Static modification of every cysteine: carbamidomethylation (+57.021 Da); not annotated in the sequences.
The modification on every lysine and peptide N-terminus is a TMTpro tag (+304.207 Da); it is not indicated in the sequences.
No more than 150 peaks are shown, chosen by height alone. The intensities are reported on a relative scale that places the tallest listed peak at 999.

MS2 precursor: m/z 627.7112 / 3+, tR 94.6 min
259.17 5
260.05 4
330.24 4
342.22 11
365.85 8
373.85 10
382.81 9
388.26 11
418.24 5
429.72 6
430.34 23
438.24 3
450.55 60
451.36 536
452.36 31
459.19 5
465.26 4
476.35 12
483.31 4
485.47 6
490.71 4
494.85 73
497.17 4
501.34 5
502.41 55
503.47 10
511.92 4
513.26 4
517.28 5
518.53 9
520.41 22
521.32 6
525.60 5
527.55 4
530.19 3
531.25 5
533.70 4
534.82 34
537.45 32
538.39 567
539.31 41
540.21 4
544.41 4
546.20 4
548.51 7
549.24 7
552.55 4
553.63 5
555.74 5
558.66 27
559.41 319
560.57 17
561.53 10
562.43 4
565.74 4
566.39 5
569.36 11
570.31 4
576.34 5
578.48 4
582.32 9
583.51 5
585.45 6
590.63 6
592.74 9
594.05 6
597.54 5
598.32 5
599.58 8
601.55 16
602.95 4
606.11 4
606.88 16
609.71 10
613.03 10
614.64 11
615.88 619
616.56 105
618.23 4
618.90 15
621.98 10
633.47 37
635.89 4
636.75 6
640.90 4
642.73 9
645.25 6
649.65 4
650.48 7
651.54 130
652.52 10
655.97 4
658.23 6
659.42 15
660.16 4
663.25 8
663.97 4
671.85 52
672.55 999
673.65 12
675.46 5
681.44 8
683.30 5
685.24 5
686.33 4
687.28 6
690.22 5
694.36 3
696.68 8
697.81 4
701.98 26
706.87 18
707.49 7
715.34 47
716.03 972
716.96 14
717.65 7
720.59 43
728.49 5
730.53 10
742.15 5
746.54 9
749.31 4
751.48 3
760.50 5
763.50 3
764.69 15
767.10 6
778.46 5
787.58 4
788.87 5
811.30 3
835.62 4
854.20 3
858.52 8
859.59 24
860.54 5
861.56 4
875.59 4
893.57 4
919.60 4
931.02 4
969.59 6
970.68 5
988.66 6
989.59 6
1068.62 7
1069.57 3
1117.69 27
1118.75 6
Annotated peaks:
- b6++, 430.34
- y1, 451.36
- y1 M+1, 452.36
- b7++, 494.85
- y2-H2O, 520.41
- y2-H2O M+1, 521.32
- y2, 538.39
- y2 M+1, 539.31
- b8++, 559.41
- b9++, 615.88
- y3-H2O, 633.47
- y3, 651.54
- y3 M+1, 652.52
- b10++, 672.55
- b11++, 716.03
- b6, 859.59
- b6 M+1, 860.54
- b8, 1117.69
- b8 M+1, 1118.75
Ranked matches:
1. IVAAAEEELLSK, probability 99%
Modifications: only the fixed ones
Formula: C72[13C]14H147N15[15N]4O26
Backbone bonds with an ion: 6 of 11
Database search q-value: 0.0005
Stretches of unproven order: I1-E6

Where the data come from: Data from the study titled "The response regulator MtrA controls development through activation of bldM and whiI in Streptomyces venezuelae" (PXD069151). The biological source of the sample is Streptomyces venezuelae. Sample details: strain: NRRL B-65442; material: mycelium from agar colonies; time: 5 days; mixed channels: wild type and mtrA deletion, each on MYM agar and R2YE agar; genome: NZ_CP018074.1. The protease here was trypsin. Instrument: Orbitrap Eclipse, CID. The fragment scans are low resolution (about ±0.5 m/z).